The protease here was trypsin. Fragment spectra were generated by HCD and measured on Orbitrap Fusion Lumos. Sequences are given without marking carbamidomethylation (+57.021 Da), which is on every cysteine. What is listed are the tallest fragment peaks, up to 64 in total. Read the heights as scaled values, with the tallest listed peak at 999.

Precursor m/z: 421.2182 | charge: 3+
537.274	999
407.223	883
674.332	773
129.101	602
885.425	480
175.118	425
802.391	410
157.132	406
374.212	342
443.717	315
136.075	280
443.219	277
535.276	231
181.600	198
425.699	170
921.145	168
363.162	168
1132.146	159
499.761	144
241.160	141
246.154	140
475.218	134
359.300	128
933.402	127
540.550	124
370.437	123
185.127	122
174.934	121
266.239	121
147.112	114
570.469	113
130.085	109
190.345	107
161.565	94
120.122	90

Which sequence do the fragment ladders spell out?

Converting the precursor at m/z 421.2182 (3+) to neutral mass gives 1260.633 Da.

Series: y; read from: C-terminus; start: water plus a proton (19.018):
y1 175.118: +156.100 = R
y2 246.154: +71.036 = A
y3 374.212: +128.058 = Q
y4 537.274: +163.062 = Y
y5 674.332: +137.058 = H
y6 802.391: +128.059 = Q
Gap from the last y ion to MH+: 459.25 = a gap, not read here

Together the steps give <gap 459.25>QHYQAR, with each open stretch written as its mass.

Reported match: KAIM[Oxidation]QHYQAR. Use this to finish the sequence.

KAIM[Oxidation] weighs 459.252, for the gap of 459.25.
Total: 1260.640 Da calculated, 1260.633 Da from the precursor.

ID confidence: 0.99
Assigned peaks: 136.075 Y immonium, 175.118 y(1), 246.154 y(2), 363.162 int YQA, 374.212 y(3), 443.219 y(7)-CH4SO^2, 475.218 y(7)^2, 537.274 y(4), 674.332 y(5), 802.391 y(6), 885.425 y(7)-CH4SO